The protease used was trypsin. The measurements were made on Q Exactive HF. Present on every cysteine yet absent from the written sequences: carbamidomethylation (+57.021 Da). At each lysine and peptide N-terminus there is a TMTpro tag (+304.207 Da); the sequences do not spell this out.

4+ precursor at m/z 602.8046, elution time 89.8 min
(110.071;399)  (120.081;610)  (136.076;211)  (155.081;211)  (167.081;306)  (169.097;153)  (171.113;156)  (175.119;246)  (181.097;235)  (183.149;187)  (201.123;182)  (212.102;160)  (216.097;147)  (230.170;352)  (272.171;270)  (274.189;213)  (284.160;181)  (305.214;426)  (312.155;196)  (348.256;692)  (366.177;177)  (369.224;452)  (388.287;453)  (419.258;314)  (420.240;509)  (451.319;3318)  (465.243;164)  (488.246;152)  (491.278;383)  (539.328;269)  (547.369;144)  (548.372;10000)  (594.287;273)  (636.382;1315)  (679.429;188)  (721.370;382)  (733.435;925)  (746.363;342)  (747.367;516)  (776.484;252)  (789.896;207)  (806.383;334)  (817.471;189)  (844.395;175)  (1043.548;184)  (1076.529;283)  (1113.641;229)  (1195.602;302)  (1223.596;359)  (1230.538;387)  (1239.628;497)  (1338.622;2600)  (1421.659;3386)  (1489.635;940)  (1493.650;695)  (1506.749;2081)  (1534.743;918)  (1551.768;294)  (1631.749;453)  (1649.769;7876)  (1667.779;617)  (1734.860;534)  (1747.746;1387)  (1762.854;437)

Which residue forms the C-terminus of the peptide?
Lysine, symbol K.

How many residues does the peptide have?
15 residues in total.

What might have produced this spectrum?
DAEADRNFDT(ph)LDLPK (99%)

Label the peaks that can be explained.
451.319 y1 | 548.372 y2 | 776.484 y4 | 420.240 b1 | 491.278 b2 | 806.383 b5 | 1076.529 b7 | 1223.596 b8 | 1338.622 b9 | 1747.746 b12 | 1421.659 b10-H3PO4 | 1534.743 b11-H3PO4 | 1649.769 b12-H3PO4 | 1762.854 b13-H3PO4 | 1195.602 a8 | 120.081 imm. F | 305.214 intact tag

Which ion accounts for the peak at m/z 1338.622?
The m/z 1338.622 peak is b9, meaning the first 9 residues (DAEADRNFD), charge 1+.

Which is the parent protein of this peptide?
Splicing regulator ARVCF (Arvcf, B4F7F3), residues 628 to 642 (other genes whose proteins hold it: 1).

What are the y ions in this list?
y1, y2 and y4.

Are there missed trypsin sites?
1 skipped, after R6.